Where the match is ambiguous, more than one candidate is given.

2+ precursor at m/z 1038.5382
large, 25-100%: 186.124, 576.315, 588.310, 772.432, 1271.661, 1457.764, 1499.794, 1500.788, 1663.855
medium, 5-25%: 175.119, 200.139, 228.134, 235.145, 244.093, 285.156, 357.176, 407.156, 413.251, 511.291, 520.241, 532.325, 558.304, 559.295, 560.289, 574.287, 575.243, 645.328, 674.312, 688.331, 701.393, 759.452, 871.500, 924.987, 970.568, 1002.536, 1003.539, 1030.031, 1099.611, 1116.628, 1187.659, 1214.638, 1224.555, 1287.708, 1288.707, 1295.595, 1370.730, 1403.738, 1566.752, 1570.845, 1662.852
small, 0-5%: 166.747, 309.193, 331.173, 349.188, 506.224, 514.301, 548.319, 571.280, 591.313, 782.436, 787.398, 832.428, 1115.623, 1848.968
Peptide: VYGGELSVGDEVVALPSQTR
Estimated confidence: very high, 99%
Also possible: none
Mods: none; Chemical formula: C90H146N24O32; Calculated monoisotopic mass: 2075.0535 Da; Intensity explained: 41%; Backbone bonds with an ion: 12 of 19; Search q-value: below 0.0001; Residues the ladder does not order: V1-E5, P16-T19
Fragment matches: 175.119: y1 | 235.145: a2 | 244.093: internal-GGE | 357.176: internal-GGEL | 407.156: internal-YGGE | 506.224: b5 | 571.280: y5-NH3 | 588.310: y5 | 688.331: b7-H2O | 701.393: y6 | 772.432: y7 | 787.398: b8-H2O | 871.500: y8 | 970.568: y9 | 1099.611: y10 | 1214.638: y11 | 1271.661: y12 | 1370.730: y13 | 1457.764: y14 | 1570.845: y15

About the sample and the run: The specimen is from Maribacter sp. MAR_2009_72. Sample conditions: strain: MAR_2009_72 (DSM 29384); material: cells; medium: HaHa_100V with 0.3 g/L casamino acids; treatment: galactose; dose: 2 g/L; time: harvest at OD600 0.25. Digested with trypsin. Run on Q Exactive HF, fragmented with HCD.